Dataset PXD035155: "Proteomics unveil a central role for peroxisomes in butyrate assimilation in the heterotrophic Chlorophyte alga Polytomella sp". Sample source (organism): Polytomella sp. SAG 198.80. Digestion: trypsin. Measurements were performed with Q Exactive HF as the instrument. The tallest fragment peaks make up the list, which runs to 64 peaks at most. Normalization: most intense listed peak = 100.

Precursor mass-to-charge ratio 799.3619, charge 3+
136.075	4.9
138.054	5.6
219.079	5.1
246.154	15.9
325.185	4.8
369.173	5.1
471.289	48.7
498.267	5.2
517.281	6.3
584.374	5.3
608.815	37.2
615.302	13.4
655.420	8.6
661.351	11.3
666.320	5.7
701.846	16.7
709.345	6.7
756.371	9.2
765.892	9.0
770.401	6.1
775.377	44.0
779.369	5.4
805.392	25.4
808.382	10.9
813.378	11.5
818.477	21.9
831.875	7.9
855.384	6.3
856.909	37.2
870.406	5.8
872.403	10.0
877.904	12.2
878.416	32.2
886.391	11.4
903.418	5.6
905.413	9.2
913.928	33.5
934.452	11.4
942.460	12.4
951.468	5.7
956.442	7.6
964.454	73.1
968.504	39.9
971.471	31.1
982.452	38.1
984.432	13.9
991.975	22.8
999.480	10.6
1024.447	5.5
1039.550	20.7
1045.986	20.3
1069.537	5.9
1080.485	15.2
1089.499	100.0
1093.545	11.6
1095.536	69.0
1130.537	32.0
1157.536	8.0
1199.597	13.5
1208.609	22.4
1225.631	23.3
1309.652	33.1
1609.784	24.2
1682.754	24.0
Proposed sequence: AM(ox)SYTNYFADSLIAEADRDAR
Est. probability: 99%
Calculated monoisotopic mass: 2395.0750 Da; Precursor mass error: -4.7 ppm; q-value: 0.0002; Protein match: 1-deoxy-D-xylulose-5-phosphate synthase (PPAR00522_LOCUS18701, A0A7S0YPI9); Position in protein: 451-471; Stretches of unproven order: A1-M2, S11-I13, A14-D17, R18-D19, A20-R21
Annotated peaks: [(136.075, "Y immonium"), (219.079, "b2"), (246.154, "y2"), (517.281, "y4"), (608.815, "y11++"), (666.320, "y12++"), (701.846, "y13++"), (775.377, "y14++"), (856.909, "y15++"), (886.391, "y8-NH3"), (903.418, "y8"), (905.413, "y16-NH3++"), (913.928, "y16++"), (964.454, "y17++"), (999.480, "y9-NH3"), (1045.986, "y18++"), (1080.485, "y19-H2O++"), (1089.499, "y19++"), (1199.597, "y11-NH3")]